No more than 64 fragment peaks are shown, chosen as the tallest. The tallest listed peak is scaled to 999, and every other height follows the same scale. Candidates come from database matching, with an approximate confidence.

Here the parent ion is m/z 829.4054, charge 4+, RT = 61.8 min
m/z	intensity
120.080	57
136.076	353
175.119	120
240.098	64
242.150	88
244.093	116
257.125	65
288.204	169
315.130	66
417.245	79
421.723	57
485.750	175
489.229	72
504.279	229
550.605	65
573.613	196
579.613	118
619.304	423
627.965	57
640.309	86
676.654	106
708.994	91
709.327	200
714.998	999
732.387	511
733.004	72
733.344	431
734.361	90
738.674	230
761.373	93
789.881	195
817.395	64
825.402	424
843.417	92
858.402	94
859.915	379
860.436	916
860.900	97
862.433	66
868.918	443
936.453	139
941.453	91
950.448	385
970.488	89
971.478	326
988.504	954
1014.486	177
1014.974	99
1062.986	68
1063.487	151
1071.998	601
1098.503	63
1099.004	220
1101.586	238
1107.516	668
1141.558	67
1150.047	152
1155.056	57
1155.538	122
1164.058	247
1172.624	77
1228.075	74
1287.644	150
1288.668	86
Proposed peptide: QRSELEDRHQADIASYQDAIQQLDSELR [98%]
Modified residues: none
Calculated monoisotopic mass: 3313.5923 Da
Precursor error: +0.1 ppm
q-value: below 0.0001
Protein: Neurofilament heavy polypeptide (Nefh, P19246)
Protein's organism: Mus musculus
Residues whose order the peaks leave open: Q1-D7, H9-Q10, A11-D12
Marked peaks: 714.998 [b(18)^3], 988.504 [y(8)], 860.436 [y(7)], 1107.516 [b(19)^2], 1071.998 [b(18)^2], 732.387 [y(6)], 868.918 [b(15)^2], 733.344 [b(12)^2], 825.402 [b(14)^2], 619.304 [y(5)], 950.448 [b(16)^2], 859.915 [b(15)-H2O^2], 136.076 [imm. Y], 971.478 [y(8)-NH3], 1164.058 [b(20)^2], 1101.586 [y(9)], 738.674 [b(19)^3], 504.279 [y(4)], 1099.004 [b(19)-NH3^2], 789.881 [b(13)^2], 1014.486 [b(8)], 485.750 [y(8)-H2O^2], 288.204 [y(2)], 1063.487 [b(18)-NH3^2], 1287.644 [y(11)], 1155.538 [b(20)-NH3^2], 175.119 [y(1)], 579.613 [b(15)^3], 244.093 [int. QD], 676.654 [b(17)^3], 858.402 [b(7)], 843.417 [y(7)-NH3], 941.453 [b(16)-H2O^2], 970.488 [y(8)-H2O], 242.150 [int. IQ], 640.309 [b(10)^2], 417.245 [y(3)], 1172.624 [y(10)], 1228.075 [b(21)^2], 489.229 [b(12)^3], 1062.986 [b(18)-H2O^2], 315.130 [int. QAD], 257.125 [int. QQ], 550.605 [b(14)^3], 1098.503 [b(19)-H2O^2], 421.723 [y(7)-H2O^2], 1155.056 [b(20)-H2O^2]

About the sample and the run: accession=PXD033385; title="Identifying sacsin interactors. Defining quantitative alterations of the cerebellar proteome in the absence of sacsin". Species listed for the study: Homo sapiens and Mus musculus. The peptides result from digestion with trypsin. Frag. method: HCD.